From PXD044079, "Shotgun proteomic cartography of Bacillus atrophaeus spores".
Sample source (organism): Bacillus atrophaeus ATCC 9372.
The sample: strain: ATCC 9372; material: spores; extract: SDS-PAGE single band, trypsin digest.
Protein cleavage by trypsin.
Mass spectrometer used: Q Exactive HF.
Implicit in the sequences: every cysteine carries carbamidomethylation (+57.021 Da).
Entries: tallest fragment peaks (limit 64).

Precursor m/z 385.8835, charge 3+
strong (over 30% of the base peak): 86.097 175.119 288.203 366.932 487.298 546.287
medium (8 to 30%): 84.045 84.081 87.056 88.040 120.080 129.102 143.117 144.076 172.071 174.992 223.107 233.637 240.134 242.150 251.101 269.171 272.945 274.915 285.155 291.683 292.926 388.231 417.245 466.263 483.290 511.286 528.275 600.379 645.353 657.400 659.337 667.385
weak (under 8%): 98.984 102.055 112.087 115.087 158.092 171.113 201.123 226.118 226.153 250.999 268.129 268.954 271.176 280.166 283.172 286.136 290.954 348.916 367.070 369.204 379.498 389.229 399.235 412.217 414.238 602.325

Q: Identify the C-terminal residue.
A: Arginine, written R.

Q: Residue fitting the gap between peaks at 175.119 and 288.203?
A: Spacing 113.084 -> leucine or isoleucine (L/I), residue mass 113.084.

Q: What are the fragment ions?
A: y1 (175.119), y2 (288.203), y3 (417.245), y4 (546.287), y5 (645.353), b2 (226.153), b4 (412.217), b5 (511.286), y1-NH3 (158.092), y2-NH3 (271.176), y3-H2O (399.235), y4-H2O (528.275), a5 (483.290), imm E-H2O (84.045), imm K-NH3 (84.081), imm L/I (86.097), imm E (102.055), imm R-NH3 (112.087)

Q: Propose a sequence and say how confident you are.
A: PKGEVVEELR
Assignment confidence: 99%